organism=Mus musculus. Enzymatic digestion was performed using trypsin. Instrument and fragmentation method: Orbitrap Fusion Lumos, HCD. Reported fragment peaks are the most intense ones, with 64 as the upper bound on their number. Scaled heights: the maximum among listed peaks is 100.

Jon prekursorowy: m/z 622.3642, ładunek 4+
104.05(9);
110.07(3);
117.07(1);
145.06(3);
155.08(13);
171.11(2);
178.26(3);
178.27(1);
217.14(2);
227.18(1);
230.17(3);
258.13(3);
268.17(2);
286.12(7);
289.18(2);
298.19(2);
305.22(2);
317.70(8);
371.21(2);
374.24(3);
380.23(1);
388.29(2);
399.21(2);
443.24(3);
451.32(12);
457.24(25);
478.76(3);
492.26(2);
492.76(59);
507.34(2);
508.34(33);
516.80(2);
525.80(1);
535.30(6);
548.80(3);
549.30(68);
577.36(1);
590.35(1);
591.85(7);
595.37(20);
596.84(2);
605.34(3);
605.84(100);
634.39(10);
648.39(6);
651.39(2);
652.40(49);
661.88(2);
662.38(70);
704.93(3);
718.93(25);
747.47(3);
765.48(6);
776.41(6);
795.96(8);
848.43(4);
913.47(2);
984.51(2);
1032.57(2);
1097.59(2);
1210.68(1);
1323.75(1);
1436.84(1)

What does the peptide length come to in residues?
A total of 19 residues.

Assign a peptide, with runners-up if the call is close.
[TMTpro]-VGEGEHAILLLPGMLGSGK[TMTpro] [99%]

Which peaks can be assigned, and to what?
y1 451.32; y2 508.34; y3 595.37; y3++ 298.19; y4 652.40; y5 765.48; y8++ 525.80; b3 590.35; b5 776.41; b6 913.47; b6++ 457.24; b7 984.51; b7++ 492.76; b8 1097.59; b8++ 549.30; b9 1210.68; b9++ 605.84; b10 1323.75; b10++ 662.38; b11 1436.84; b11++ 718.93; b13++ 795.96; y3-H2O 577.36; y3-H2O++ 289.18; y4-H2O 634.39; y4-H2O++ 317.70; y5-H2O 747.47; y5-H2O++ 374.24; y8-H2O++ 516.80; b9-H2O++ 596.84; int(GS-CO) 117.07; int(GS) 145.06; int(PG) 155.08; int(LG) 171.11; int(IL) 227.18; int(LPG) 268.17; int(PGM) 286.12; int(LPGM) 399.21; M immonium 104.05; H immonium 110.07; cleaved tag 305.22

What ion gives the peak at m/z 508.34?
What appears at m/z 508.34 is y2, namely the last 2 residues (GK), charge 1+.

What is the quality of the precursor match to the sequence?
Using the theoretical m/z of 622.3629, one obtains an error of +2.1 ppm.

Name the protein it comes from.
Serine hydrolase BPHL (Bphl, Q8R164), residues 56 to 74.

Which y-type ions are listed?
y1, y2, y3, y4, y5 and y8.